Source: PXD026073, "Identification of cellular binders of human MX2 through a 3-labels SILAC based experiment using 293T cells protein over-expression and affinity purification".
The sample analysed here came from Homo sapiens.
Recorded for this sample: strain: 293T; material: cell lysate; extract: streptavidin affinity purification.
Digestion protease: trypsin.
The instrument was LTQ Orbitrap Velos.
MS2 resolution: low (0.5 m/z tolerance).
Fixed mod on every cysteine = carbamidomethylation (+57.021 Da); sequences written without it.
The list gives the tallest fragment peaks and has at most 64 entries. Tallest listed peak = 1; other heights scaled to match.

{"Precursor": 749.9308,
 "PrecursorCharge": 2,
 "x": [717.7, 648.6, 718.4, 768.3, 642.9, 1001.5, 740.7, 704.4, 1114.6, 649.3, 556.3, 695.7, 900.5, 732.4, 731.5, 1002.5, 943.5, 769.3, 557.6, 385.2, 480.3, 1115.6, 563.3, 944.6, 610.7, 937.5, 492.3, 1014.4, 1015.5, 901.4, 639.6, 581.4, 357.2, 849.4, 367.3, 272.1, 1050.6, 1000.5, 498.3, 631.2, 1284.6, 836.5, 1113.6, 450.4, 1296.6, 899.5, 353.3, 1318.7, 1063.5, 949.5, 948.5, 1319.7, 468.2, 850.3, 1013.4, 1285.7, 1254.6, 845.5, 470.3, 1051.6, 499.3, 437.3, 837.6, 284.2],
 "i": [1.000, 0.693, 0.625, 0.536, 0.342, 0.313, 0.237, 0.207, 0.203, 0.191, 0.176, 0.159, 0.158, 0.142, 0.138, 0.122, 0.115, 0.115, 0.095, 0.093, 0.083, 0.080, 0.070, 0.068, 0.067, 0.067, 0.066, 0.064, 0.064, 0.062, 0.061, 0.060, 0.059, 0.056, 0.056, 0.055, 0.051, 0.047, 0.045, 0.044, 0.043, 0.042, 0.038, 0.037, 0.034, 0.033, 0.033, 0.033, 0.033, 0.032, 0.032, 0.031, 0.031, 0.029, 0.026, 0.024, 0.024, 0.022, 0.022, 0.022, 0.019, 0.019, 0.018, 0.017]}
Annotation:
556.3: y4
768.3: y6
900.5: y7
1001.5: y8
1114.6: y9
557.6: y9²⁺
1284.6: y11
642.9: y11²⁺
272.1: b3
385.2: b4
498.3: b5
731.5: b7
943.5: b9
1318.7: b12
367.3: b4-H2O
480.3: b5-H2O
581.4: b6-H2O
357.2: a4
470.3: a5
740.7: parent-H2O²⁺
499.3: b5 iso1
769.3: y6 iso1
901.4: y7 iso1
944.6: b9 iso1
1002.5: y8 iso1
1115.6: y9 iso1
1285.7: y11 iso1
1319.7: b12 iso1
Candidates, best first:
* TIGILTK(+4)PDLM(ox)DR(+6) 99%
PTMs: a SILAC label on K7, oxidation on M11 and a heavy SILAC label on R13
Chemical formula: C58[13C]6H109[2H]4N17O21S
Precursor error: +0.0 ppm
Organism: Homo sapiens
Neutral mass: 1497.847 Da
Residues the ladder does not order: T1-I2, P8-D9, L10-D12